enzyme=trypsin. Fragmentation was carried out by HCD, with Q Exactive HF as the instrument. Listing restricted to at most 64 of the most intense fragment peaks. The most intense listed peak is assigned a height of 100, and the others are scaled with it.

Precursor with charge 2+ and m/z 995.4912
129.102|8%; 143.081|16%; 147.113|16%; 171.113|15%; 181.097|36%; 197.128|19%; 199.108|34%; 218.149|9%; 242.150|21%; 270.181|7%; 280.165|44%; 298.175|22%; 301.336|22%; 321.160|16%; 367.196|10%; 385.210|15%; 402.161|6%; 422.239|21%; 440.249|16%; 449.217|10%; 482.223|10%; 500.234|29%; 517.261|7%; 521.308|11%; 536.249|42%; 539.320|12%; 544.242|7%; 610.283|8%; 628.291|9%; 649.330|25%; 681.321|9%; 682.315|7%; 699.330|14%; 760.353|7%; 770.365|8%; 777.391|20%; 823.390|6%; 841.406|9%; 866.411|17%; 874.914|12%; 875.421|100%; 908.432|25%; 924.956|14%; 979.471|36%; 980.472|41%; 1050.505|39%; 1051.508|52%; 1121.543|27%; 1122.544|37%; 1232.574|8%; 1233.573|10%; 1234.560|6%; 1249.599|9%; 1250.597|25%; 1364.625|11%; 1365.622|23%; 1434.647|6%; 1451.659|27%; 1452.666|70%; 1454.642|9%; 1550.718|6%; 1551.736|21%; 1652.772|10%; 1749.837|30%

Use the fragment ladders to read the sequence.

Converting the precursor at m/z 995.4912 (2+) to neutral mass gives 1988.968 Da.

Stepping through the y ions from the C-terminus, beginning from water plus a proton (19.018):
y1 147.113: +128.095 = K
y2 218.149: +71.036 = A
y3 321.160: +103.011 = C
y4 449.217: +128.057 = Q
y5 536.249: +87.032 = S
y6 649.330: +113.081 = L/I
y7 777.391: +128.061 = Q
y8 908.432: +131.041 = M
y9 979.471: +71.039 = A
y10 1050.505: +71.034 = A
y11 1121.543: +71.038 = A
y12 1249.599: +128.056 = Q
y13 1364.625: +115.026 = D
y14 1451.659: +87.034 = S
y15 1550.718: +99.059 = V
MH+ exceeds the last y ion by 439.26, corresponding to a gap of unknown composition

The b ions, taken from the N-terminus, build up from a proton (1.007):
b2 143.081: +142.074 = a mass that would fit A + A
b3 242.150: +99.069 = V
b5 440.249: +198.099 = a mass that would fit P + T
b6 539.320: +99.071 = V

Sequence with mass gaps: (142.074 Da)V(198.099 Da)VSDQAAAMQLSQCAK. L = Leu or Ile.

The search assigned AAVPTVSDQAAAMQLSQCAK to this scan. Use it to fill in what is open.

AA weighs 142.074, for the gap of 142.074.
PT weighs 198.100, for the gap of 198.099.
Its calculated mass is 1988.966 Da, and the precursor gives 1988.968.

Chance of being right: 0.99
Labelled peaks:
* 129.102 = y1-H2O
* 143.081 = b2
* 147.113 = y1
* 218.149 = y2
* 242.150 = b3
* 280.165 = internal VPT-H2O
* 298.175 = internal VPT
* 321.160 = y3
* 385.210 = internal PTVS
* 402.161 = internal SDQA
* 422.239 = b5-H2O
* 440.249 = b5
* 449.217 = y4
* 500.234 = internal PTVSD
* 521.308 = b6-H2O
* 536.249 = y5
* 539.320 = b6
* 628.291 = internal PTVSDQ
* 649.330 = y6
* 777.391 = y7
* 866.411 = y17-NH3²⁺
* 874.914 = y17²⁺
* 908.432 = y8
* 979.471 = y9
* 980.472 = y9 iso1
* 1050.505 = y10
* 1121.543 = y11
* 1122.544 = y11 iso1
* 1232.574 = y12-NH3
* 1233.573 = y12-NH3 iso1
* 1249.599 = y12
* 1364.625 = y13
* 1451.659 = y14
* 1550.718 = y15